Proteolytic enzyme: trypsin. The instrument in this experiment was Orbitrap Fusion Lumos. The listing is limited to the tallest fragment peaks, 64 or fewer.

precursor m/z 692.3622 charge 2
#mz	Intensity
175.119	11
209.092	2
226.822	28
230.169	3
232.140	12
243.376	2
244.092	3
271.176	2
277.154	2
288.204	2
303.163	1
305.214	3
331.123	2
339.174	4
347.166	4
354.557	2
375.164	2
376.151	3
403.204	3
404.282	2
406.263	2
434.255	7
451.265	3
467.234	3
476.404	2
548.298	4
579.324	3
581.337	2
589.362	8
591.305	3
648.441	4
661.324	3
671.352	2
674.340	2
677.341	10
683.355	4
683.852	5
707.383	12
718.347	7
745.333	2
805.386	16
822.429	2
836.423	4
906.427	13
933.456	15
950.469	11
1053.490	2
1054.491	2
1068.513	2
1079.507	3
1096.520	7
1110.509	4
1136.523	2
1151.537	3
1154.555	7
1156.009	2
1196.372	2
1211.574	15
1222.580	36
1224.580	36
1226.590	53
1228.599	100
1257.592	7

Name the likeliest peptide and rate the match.
[TMTpro]-ENEQQYIR
Confidence: confident, 99%

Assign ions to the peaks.
175.119 is y1; 271.176 is y2-NH3; 288.204 is y2; 305.214 is cleaved tag; 406.263 is a1; 434.255 is b1; 451.265 is y3; 548.298 is b2; 579.324 is y4; 677.341 is b3; 683.355 is p-H2O++; 683.852 is p-NH3++; 707.383 is y5; 836.423 is y6; 933.456 is b5; 950.469 is y7; 1096.520 is b6

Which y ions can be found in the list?
y1, y2, y3, y4, y5, y6 and y7.

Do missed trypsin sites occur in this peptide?
No missed cleavages.

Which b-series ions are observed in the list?
b1, b2, b3, b5 and b6.